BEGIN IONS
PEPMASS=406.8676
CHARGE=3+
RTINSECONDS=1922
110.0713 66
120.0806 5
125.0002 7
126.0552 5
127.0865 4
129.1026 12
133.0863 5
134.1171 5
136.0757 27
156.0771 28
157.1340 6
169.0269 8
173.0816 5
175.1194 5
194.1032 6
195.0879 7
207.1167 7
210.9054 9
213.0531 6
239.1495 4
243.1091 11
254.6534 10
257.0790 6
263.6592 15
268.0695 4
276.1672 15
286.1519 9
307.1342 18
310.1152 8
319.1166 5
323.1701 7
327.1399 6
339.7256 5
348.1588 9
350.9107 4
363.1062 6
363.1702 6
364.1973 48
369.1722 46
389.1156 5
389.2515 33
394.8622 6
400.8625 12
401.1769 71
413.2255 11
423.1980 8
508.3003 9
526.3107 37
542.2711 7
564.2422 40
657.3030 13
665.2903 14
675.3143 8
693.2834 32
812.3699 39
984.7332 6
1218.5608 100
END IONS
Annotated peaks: 389.2515 y3 +TRL, 526.3107 y4 +H, 263.6592 y4^2+, 286.1519 b2 +RE, 401.1769 b3 +D, 564.2422 b4 +Y, 693.2834 b5 +E, 508.3003 y4-H2O, 254.6534 y4-H2O^2+, 665.2903 a5, 400.8625 precursor-H2O^3+, 110.0713 immonium H, 136.0757 immonium Y
Rank 1: REDYEHTRL
Confidence: near certain, 99%
Intensity explained: 41%
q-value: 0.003
Organism: Homo sapiens
Observed mass: 1217.581 Da
Residues the ladder does not order: R1-E2, T7-L9

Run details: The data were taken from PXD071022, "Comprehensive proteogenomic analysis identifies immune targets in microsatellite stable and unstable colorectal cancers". Sample source (organism): Homo sapiens. The sample: material: primary tumor tissue (colon); clinical group: colorectal adenocarcinoma; extract: HLA class I peptides (W6/32 immunoprecipitation). Protease digestion: not performed. Note that the instrument was Orbitrap Ascend.